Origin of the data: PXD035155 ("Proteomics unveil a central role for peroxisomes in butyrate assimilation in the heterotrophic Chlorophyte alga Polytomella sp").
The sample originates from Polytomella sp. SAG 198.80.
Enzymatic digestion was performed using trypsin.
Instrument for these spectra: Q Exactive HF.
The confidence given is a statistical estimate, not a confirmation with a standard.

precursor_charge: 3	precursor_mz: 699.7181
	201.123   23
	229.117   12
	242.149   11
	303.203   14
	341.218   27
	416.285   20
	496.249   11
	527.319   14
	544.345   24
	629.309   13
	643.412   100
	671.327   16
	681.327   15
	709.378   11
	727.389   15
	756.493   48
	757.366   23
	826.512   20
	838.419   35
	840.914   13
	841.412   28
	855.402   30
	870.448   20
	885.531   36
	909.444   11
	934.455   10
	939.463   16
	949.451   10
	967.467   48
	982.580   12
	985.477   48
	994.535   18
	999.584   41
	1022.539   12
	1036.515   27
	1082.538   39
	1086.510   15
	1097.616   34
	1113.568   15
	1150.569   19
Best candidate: EVLQKEEELNEIVQLVGK (prob. 99%)
Elemental formula: C92H157N23O32 | Precursor mass error: -1.9 ppm | Intensity explained: 57% | Backbone bonds with an ion: 10 of 17 | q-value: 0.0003 | Protein match: H(+)-transporting two-sector ATPase (PPAR00522_LOCUS7494, A0A6U0VAK8)
Assigned peaks: y3 (303.203), y4 (416.285), y5 (544.345), y6 (643.412), y7 (756.493), y8 (885.531), y9 (999.584), b2 (229.117), b6 (727.389), b8 (985.477), b11++ (671.327), y5-NH3 (527.319), b6-H2O (709.378), b7-H2O (838.419), b8-H2O (967.467), a2 (201.123), int LQ (242.149), int VLQ (341.218)